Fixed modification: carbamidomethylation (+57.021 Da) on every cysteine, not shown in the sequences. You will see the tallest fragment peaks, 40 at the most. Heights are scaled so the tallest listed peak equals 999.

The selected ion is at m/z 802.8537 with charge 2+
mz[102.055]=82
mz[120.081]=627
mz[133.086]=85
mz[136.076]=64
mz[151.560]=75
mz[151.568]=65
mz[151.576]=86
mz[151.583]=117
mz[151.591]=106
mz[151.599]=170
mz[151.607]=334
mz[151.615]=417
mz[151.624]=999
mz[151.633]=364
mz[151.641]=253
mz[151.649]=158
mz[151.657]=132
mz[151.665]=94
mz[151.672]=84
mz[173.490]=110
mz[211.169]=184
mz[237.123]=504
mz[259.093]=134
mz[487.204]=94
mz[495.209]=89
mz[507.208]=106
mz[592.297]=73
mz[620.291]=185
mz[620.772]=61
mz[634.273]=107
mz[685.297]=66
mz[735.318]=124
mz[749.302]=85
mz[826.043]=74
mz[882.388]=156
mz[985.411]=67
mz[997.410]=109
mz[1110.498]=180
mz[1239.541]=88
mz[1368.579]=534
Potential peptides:
1) LYDDIDFDIEEFA (99%)
Chemical formula: C74H101N13O27 | Monoisotopic mass: 1603.6930 Da | Precursor error: -0.1 ppm | Share of listed intensity explained: 41% | Bond coverage: 8 of 12 | Protein's organism: Homo sapiens | Neutral mass: 1603.693 Da
Peak labels:
mz[102.055]=82 immonium E
mz[120.081]=627 immonium F
mz[133.086]=85 none
mz[136.076]=64 immonium Y
mz[151.560]=75 none
mz[151.568]=65 none
mz[151.576]=86 none
mz[151.583]=117 none
mz[151.591]=106 none
mz[151.599]=170 none
mz[151.607]=334 none
mz[151.615]=417 none
mz[151.624]=999 none
mz[151.633]=364 none
mz[151.641]=253 none
mz[151.649]=158 none
mz[151.657]=132 none
mz[151.665]=94 none
mz[151.672]=84 none
mz[173.490]=110 none
mz[211.169]=184 none
mz[237.123]=504 y2
mz[259.093]=134 none
mz[487.204]=94 DIEE internal
mz[495.209]=89 y4
mz[507.208]=106 b4
mz[592.297]=73 a5
mz[620.291]=185 b5
mz[620.772]=61 none
mz[634.273]=107 none
mz[685.297]=66 none
mz[735.318]=124 b6
mz[749.302]=85 none
mz[826.043]=74 none
mz[882.388]=156 b7
mz[985.411]=67 y8
mz[997.410]=109 b8
mz[1110.498]=180 b9
mz[1239.541]=88 b10
mz[1368.579]=534 b11

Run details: Organism(s): Homo sapiens. Conditions of this sample: strain: SH-SY5Y; material: conditioned culture medium (secretome); genotype: wild type; medium: serum-free RPMI. Proteolysis was carried out with trypsin. Spectra from Orbitrap Fusion, fragmentation method HCD.